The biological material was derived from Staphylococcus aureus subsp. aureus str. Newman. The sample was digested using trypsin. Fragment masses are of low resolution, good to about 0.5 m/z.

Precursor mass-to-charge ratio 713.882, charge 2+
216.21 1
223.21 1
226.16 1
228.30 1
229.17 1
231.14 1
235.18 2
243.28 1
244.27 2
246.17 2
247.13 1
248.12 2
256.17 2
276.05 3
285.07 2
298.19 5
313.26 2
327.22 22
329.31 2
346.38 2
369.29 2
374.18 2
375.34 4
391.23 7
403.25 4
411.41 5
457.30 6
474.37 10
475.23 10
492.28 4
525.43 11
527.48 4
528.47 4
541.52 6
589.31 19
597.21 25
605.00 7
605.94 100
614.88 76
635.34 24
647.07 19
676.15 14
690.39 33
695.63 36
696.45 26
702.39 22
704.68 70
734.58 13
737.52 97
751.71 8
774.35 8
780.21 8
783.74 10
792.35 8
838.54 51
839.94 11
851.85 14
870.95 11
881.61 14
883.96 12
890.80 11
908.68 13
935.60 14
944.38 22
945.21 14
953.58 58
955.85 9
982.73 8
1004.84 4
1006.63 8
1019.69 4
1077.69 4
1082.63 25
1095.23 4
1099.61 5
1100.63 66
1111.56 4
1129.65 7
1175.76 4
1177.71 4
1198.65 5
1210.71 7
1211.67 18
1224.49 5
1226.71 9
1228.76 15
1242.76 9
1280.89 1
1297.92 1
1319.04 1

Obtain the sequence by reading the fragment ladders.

The precursor at m/z 713.882 with charge 2+ has a neutral mass of 1425.749 Da.

y series, read from the C-terminus, beginning at water plus a proton (19.018):
y 298.19: +279.17 = residues not identified by this step
y 411.41: +113.22 = L/I
y 525.43: +114.02 = N
y 737.52: +212.09 = a gap (could be D + P, or L/I + V, in either order)
y 838.54: +101.02 = T
y 953.58: +115.04 = D
y 1100.63: +147.05 = F
y 1228.76: +128.13 = K/Q
Between the last y ion and the whole peptide (MH+): 198.00 = a gap (could be P + T, or V + V, in either order)

b ions, from the N-terminus, starting at a proton (1.007):
b 327.22: +326.21 = maybe Y + Y
b 474.37: +147.15 = F
b 589.31: +114.94 = D
b 690.39: +101.08 = T
b 1129.65: +439.26 = residues not identified by this step
b 1242.76: +113.11 = L/I
Final b -> MH+ less water: 165.99 = residues not identified by this step

Reading, N- to C-terminus: [198.00](K/Q)FDT[212.09]NLL[165.99] (unresolved stretches are given as masses). Read L as L or I.

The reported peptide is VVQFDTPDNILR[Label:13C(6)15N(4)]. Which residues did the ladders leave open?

VV accounts for the 198.00 gap (calc. 198.137).
PD accounts for the 212.09 gap (calc. 212.080).
R[Label:13C(6)15N(4)] accounts for the 165.99 gap (calc. 166.109).
Total: 1425.749 Da calculated, 1425.749 Da from the precursor.

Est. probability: 99%
Fragment annotation:
605.94 y10-H2O^2
737.52 y6
614.88 y10^2
704.68 precursor-H2O^2
1100.63 y9
953.58 y8
838.54 y7
690.39 b6
1082.63 y9-H2O
327.22 b3
589.31 b5
1211.67 y10-NH3
1228.76 y10
935.60 y8-H2O
525.43 y4
474.37 b4
1242.76 b11
1210.71 y10-H2O
1129.65 b10
457.30 b4-NH3
298.19 y2
411.41 y3
1111.56 b10-H2O
369.29 y6^2